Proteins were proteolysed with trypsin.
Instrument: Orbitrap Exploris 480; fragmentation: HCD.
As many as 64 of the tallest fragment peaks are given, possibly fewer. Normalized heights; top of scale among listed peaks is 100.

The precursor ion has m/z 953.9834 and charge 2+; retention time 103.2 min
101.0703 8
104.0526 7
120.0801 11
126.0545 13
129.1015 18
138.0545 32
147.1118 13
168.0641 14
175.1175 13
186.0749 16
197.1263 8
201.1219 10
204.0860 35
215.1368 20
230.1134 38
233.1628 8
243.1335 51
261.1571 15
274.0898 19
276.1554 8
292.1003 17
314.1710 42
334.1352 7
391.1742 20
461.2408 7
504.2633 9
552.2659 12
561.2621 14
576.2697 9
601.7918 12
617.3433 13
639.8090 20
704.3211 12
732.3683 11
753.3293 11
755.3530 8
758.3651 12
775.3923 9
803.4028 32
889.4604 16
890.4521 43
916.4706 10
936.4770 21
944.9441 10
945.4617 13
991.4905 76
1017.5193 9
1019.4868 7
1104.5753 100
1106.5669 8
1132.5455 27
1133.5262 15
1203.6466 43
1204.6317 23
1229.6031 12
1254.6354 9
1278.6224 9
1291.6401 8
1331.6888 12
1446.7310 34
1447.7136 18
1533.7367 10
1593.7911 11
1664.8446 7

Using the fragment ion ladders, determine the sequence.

Taking the precursor at m/z 953.9834 with its charge of 2+, we get a neutral mass of 1905.952 Da.

From a start of water plus a proton (19.018), the y ions read from the C-terminal end:
y1 147.1118: +128.0940 = K
y2 276.1554: +129.0436 = E
y4 504.2633: +228.1079 = maybe D + L/I, or E + V, or M + P; order not shown
y5 617.3433: +113.0800 = L/I
y6 732.3683: +115.0250 = D
y8 890.4521: +158.0838 = maybe A + S, or G + T; order not shown
y9 991.4905: +101.0384 = T
y11 1203.6466: +212.1561 = maybe L/I + V; order not shown
y12 1331.6888: +128.0422 = Q
y13 1446.7310: +115.0422 = D
y14 1593.7911: +147.0601 = F
y15 1664.8446: +71.0535 = A
Between the last y ion and the whole peptide (MH+): 242.11 = maybe E + L/I, or N + Q; order not shown

Reading the b ions from the N-terminus, with a proton (1.007) as the start:
b2 243.1335: +242.1262 = maybe E + L/I, or K + N; order not shown
b3 314.1710: +71.0375 = A
b4 461.2408: +147.0698 = F
b5 576.2697: +115.0289 = D
b6 704.3211: +128.0514 = Q
b7 803.4028: +99.0817 = V
b8 916.4706: +113.0678 = L/I
b9 1017.5193: +101.0487 = T

Sequence with mass gaps: <242.1262>AFDQVLT<158.0838>DL<228.1079>EK. L = Leu or Ile.

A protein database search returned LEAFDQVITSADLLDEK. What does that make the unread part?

- LE: calculated 242.127, observed 242.1262
- SA: calculated 158.069, observed 158.0838
- LD: calculated 228.111, observed 228.1079
Whole peptide: calculated 1905.957 Da, measured 1905.952.

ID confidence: 99%
Assignments:
101.0703  Q immonium
120.0801  F immonium
129.1015  y1-H2O
147.1118  y1
215.1368  a2
243.1335  b2
276.1554  y2
314.1710  b3
461.2408  b4
504.2633  y4
576.2697  b5
617.3433  y5
704.3211  b6
732.3683  y6
775.3923  a7
803.4028  b7
890.4521  y8
916.4706  b8
945.4617  p-NH3^2+
991.4905  y9
1017.5193  b9
1104.5753  b10
1203.6466  y11
1331.6888  y12
1446.7310  y13
1593.7911  y14
1664.8446  y15